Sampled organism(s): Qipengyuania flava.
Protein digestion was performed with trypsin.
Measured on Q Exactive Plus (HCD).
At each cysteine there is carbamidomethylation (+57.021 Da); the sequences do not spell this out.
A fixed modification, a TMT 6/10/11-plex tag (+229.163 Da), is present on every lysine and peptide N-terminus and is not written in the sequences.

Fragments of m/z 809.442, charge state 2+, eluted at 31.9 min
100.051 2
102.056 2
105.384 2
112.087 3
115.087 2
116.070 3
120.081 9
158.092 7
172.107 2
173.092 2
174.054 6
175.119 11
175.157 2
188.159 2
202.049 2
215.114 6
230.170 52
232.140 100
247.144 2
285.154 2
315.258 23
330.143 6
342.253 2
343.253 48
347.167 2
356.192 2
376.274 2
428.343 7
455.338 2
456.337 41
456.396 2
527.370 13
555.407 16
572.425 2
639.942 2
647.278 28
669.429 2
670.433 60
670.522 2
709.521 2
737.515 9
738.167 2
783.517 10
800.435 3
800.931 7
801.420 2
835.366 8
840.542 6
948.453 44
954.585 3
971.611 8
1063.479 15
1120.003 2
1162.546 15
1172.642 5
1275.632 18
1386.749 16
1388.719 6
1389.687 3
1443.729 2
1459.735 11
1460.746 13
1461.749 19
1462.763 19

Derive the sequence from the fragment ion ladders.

The precursor ion at m/z 809.442 carries charge 2+, so its neutral mass is 1616.869 Da.

The y series is read from the C-terminus and starts from water plus a proton (19.018):
y1 175.119: +156.101 = R
y2 232.140: +57.021 = G
y3 347.167: +115.027 = D
y? 835.366: +488.199 = an open gap
y? 948.453: +113.087 = L/I
y? 1063.479: +115.026 = D
y? 1162.546: +99.067 = V
y? 1275.632: +113.086 = L/I
MH+ - last y ion: 342.24 = L/I with the terminal +229.16

b fragments, read from the N-terminus, starting with one proton (1.007):
b1 343.253: +342.246 = L/I with the terminal +229.16
b2 456.337: +113.084 = L/I
b3 555.407: +99.070 = V
b4 670.433: +115.026 = D
b5 783.517: +113.084 = L/I
b6 840.542: +57.025 = G
b7 954.585: +114.043 = N
b? 1172.642: +218.057 = perhaps A + M(+15.99), or M + S (order unknown)
b? 1386.749: +214.107 = perhaps D + V (order unknown)
Delta mass, final b ion to full peptide (MH+ minus water): 213.12 = perhaps G + R, or N + V (order unknown)

Across the two ladders, b 1172.642 to the complement of y 347.167: 99.07 = V

So far the sequence reads LLVDLGN(218.057 Da)VDGR, with masses in place of the unread parts. Mass does not tell L from I, so L stands for either.

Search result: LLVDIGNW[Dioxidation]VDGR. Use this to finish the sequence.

Gap 218.057 -> W[Dioxidation] (218.069)
The whole peptide comes to 1616.873 Da, against 1616.869 measured.

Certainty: probable
Marked peaks:
y1 175.119
y2 232.140
y3 347.167
y7 835.366
y8 948.453
y9 1063.479
y10 1162.546
y11 1275.632
b1 343.253
b2 456.337
b3 555.407
b4 670.433
b5 783.517
b6 840.542
b7 954.585
b8 1172.642
b10 1386.749
y1-NH3 158.092
y2-NH3 215.114
y3-NH3 330.143
y5-NH3 647.278
a1 315.258
a2 428.343
parent-H2O^2 800.435
parent-NH3^2 800.931
IGN internal 285.154
Imm-R-NH3 112.087
intact tag 230.170